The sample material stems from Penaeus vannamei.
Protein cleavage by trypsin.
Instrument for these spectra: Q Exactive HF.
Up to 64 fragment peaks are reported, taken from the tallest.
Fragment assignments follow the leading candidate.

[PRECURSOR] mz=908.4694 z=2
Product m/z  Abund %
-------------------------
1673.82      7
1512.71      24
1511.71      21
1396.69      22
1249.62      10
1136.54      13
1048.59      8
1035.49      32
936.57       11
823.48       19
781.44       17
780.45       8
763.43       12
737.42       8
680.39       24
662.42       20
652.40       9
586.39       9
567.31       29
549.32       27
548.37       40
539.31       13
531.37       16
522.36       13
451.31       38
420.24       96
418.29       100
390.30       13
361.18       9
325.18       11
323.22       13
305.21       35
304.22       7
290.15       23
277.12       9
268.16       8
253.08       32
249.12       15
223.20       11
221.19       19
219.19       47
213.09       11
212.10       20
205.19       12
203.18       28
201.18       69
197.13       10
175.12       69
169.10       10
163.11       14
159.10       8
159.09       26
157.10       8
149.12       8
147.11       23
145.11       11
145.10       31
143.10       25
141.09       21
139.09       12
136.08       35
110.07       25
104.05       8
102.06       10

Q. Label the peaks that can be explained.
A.
102.06,imm. E
136.08,imm. Y
159.09,imm. W
175.12,y(1)
268.16,internal-PVA
290.15,y(2)
420.24,b(1)
539.31,a(2)
567.31,b(2)
652.40,a(3)
680.39,b(3)
763.43,b(4)-18
781.44,b(4)
1035.49,y(8)
1048.59,b(7)
1136.54,y(9)
1249.62,y(10)
1396.69,y(11)

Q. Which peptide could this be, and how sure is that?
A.
1) [iTRAQ8plex]-DFLTPVAWYEDR - 99%

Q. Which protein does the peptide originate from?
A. Homogentisate 1,2-dioxygenase (C7M84_013980, A0A3R7LYG3), residues 325 to 336.

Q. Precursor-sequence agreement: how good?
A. We calculate m/z 908.4646, so the error is +5.3 ppm.